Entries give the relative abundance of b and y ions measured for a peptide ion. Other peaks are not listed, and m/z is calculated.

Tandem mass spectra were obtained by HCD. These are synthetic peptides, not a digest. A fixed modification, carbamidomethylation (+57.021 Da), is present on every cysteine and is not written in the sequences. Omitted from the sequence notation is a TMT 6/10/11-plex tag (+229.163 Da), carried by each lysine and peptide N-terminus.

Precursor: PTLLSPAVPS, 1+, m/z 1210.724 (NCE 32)
[1008.629, 76] b8
[909.561, 68] b7
[838.524, 3] b6
[741.471, 100] b5
[654.439, 76] b4
[541.355, 46] b3
[470.261, 2] y5
[428.271, 15] b2
[203.103, 3] y2

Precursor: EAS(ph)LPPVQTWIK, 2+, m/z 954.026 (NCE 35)
[1310.803, 10] y9
[1197.719, 100] y8
[1100.667, 22] y7
[904.545, 47] y5
[776.487, 26] y4
[675.439, 25] y3
[599.363, 40] y8^2+
[489.360, 29] y2
[430.250, 39] b2
[376.276, 91] y1
[359.213, 41] b1

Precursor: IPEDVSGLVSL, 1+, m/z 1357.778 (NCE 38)
[1139.651, 3] b9
[1040.583, 8] b8
[927.498, 14] b7
[870.477, 6] b6
[783.445, 7] b5
[684.377, 53] b4
[569.350, 8] b3
[440.307, 3] b2
[343.254, 100] b1
[219.134, 2] y2

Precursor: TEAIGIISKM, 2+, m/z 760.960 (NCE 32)
[1190.702, 24] y9
[1061.659, 41] y8
[1014.603, 18] b8
[990.622, 35] y7
[927.571, 41] b7
[877.538, 100] y6
[820.516, 18] y5
[814.487, 53] b6
[707.432, 53] y4
[701.403, 41] b5
[686.434, 76] b9^2+
[644.382, 65] b4
[594.348, 53] y3
[531.298, 59] b3
[507.316, 18] y2
[460.260, 41] b2
[331.218, 24] b1

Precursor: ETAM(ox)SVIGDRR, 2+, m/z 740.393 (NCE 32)
[1305.667, 29] b10
[1149.566, 46] b9
[1121.573, 3] y10
[977.518, 6] b7
[864.433, 8] b6
[802.453, 3] y7
[765.365, 4] b5
[653.337, 15] b10^2+
[561.290, 7] y10^2+
[531.298, 10] b3
[460.260, 8] b2
[359.213, 17] b1
[331.220, 74] y2
[175.119, 100] y1

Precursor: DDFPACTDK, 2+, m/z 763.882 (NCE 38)
[1182.566, 2] y8
[1151.488, 5] b8
[1067.539, 6] y7
[935.413, 1] b6
[920.471, 15] y6
[823.418, 3] y5
[775.382, 5] b5
[752.381, 6] y4
[704.345, 4] b4
[607.292, 20] b3
[592.350, 7] y3
[491.303, 7] y2
[460.739, 1] y6^2+
[460.224, 100] b2
[376.276, 59] y1
[345.197, 22] b1